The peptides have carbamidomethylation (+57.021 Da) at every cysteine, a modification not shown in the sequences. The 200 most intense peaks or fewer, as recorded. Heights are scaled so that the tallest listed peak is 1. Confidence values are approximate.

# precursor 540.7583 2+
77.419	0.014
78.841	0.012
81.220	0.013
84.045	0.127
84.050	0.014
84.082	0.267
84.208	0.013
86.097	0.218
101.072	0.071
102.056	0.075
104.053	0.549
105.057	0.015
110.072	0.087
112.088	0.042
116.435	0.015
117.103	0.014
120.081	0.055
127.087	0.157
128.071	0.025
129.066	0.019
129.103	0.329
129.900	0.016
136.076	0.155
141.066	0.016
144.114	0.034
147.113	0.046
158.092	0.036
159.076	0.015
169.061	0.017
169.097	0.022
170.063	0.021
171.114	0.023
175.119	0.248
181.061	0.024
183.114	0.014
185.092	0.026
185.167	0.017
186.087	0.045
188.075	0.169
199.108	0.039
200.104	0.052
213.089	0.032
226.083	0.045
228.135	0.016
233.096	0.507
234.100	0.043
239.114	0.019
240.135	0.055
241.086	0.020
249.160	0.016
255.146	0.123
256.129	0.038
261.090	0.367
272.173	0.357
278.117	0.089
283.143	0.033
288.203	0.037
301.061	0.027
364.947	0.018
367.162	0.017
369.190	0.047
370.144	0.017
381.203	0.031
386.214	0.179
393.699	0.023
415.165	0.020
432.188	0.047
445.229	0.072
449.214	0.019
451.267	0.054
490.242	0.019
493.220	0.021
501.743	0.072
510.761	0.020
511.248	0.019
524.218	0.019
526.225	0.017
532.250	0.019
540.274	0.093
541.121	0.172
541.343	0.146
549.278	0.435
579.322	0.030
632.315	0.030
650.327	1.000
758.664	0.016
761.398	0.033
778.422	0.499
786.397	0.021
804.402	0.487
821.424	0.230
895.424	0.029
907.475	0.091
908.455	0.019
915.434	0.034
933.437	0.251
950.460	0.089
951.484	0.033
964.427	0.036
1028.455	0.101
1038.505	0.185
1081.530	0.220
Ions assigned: y1 175.119, y2 272.173, y3 386.214, y4 549.278, y5 650.327, y6 778.422, b4 532.250, y1-NH3 158.092, y2-NH3 255.146, y3-NH3 369.190, y5-H2O 632.315, y6-NH3 761.398, y6-NH3(2+) 381.203, y7-H2O(2+) 445.229, imm. E-H2O 84.045, imm. K-NH3 84.082, imm. E 102.056, imm. M 104.053, imm. R-NH3 112.088, imm. Y 136.076, imm. M iso1 105.057
First choice: [Acetyl]-MEKTYNPR 0.99
Mods: acetylation on the N-terminus
Elemental formula: C46H73N13O15S
Error: -4.6 ppm
Explained intensity: 43%
Cleavages seen: 6 of 7
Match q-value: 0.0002
Species: Enterobacter cloacae
Measured neutral mass: 1079.502 Da
Residues whose order the peaks leave open: M1-E2

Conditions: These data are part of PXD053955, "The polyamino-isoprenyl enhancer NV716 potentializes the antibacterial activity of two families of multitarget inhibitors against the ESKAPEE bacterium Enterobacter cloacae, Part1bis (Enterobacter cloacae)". Sample origin: Enterobacter cloacae. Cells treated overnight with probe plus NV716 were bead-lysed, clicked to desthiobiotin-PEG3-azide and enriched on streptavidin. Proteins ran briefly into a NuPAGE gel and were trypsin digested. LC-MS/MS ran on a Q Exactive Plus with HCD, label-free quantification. The sample: strain: ATCC 23355; material: cell lysate; extract: streptavidin enrichment of click-labelled proteins. Protease: trypsin. What were the spectra measured on? Q Exactive Plus. Fragment peaks have been charge-reduced to 1+ wherever their charge could be determined.